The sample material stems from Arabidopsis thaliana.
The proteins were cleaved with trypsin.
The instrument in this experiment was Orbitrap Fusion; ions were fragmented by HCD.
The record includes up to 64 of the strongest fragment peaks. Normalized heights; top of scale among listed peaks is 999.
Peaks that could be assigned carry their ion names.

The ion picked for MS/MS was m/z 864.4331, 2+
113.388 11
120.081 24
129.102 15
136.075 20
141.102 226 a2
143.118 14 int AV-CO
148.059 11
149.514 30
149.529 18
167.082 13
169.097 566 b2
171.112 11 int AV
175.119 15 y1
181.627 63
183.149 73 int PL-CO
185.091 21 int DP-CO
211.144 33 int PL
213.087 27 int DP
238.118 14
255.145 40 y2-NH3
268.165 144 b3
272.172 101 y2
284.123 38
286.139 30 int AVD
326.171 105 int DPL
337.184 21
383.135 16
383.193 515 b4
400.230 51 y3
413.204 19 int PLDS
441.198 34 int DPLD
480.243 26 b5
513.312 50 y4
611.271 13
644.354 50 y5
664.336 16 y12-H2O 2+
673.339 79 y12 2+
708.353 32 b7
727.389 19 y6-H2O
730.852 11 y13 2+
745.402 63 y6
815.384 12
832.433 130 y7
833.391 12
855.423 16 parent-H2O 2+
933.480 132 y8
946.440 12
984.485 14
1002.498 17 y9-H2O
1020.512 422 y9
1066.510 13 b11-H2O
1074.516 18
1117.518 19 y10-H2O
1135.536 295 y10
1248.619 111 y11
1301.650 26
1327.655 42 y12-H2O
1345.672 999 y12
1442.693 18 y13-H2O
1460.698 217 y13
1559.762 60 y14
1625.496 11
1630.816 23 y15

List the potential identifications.
PAVDPLDSTSTMLQPR, very strong

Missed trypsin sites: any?
No site was missed.

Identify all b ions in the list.
b2, b3, b4, b5 and b7.